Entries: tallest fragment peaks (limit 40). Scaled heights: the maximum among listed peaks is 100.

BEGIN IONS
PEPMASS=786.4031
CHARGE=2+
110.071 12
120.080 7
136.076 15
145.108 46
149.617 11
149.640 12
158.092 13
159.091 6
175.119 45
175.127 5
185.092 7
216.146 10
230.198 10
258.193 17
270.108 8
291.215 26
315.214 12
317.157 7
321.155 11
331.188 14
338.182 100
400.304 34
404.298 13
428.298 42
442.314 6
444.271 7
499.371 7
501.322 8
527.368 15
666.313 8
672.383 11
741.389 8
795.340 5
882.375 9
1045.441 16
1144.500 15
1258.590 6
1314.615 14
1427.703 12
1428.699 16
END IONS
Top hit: [+144.1021]-IGLVYSGMGPDYR
Match confidence: 99%
PTMs: an iTRAQ 4-plex tag on the N-terminus | Calculated mass: 1570.7935 Da | Matched intensity: 67% | Bonds covered: 8 of 12 | Source protein: Proteasome subunit alpha type-2 (Psma2, P49722) | Location: 72-84 | Species: Mus musculus | Residues whose order the peaks leave open: G7-D11
Peak annotations: Y immonium 136.076, cleaved tag 145.108, y1-NH3 158.092, y1 175.119, a1 230.198, b1 258.193, int GPD 270.108, b2 315.214, y2-NH3 321.155, y2 338.182, a3 400.304, b3 428.298, a4 499.371, b4 527.368, y7 795.340, y8 882.375, y9 1045.441, y10 1144.500, y12 1314.615

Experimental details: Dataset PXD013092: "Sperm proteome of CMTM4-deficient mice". Source organism: Mus musculus. The sample: material: sperm; itraq mix: Cmtm4 knockout and wild type. The enzyme used for digestion was trypsin. Acquisition instrument: Q Exactive.